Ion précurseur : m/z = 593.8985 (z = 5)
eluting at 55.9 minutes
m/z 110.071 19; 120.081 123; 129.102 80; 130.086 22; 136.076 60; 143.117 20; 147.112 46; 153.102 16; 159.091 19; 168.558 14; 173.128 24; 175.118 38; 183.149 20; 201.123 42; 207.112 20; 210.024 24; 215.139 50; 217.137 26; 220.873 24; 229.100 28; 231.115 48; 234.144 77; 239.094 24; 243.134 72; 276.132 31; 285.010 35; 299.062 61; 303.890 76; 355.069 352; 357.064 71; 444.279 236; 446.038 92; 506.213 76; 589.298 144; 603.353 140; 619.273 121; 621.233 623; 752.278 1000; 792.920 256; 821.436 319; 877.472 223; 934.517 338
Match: KDMMDMLEFAGLHGVKPMIETFPLSK (prob. 90%)
Monoisotopic mass: 2964.4622 Da
Bonds covered: 8 of 25
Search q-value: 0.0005
Protein match: Enoyl reductase (ER) domain-containing protein (PPAR00522_LOCUS15430, A0A7S0VAU5)
Location: 374-399
Measured neutral mass: 2964.456 Da
Interpreted peaks:
imm. H: 110.07
imm. F: 120.08
y1-H2O: 129.10
y1-NH3: 130.09
y1: 147.11
LS-CO internal: 173.13
LS internal: 201.12
LE-CO internal: 215.14
PM internal: 229.10
y2: 234.14
LE internal: 243.13
FAG internal: 276.13
y4: 444.28
b4: 506.21
b5: 621.23
b6: 752.28
y7: 821.44
y8: 934.52

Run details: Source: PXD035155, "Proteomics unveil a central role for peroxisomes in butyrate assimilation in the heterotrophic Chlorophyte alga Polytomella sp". The sample analysed here came from Polytomella sp. SAG 198.80. Experimental condition: strain: SAG 198.80; material: cells; medium: HBP medium with butyrate (1 gC/L); time: exponential growth phase. Proteolysis was carried out with trypsin. Acquisition was done on Q Exactive HF.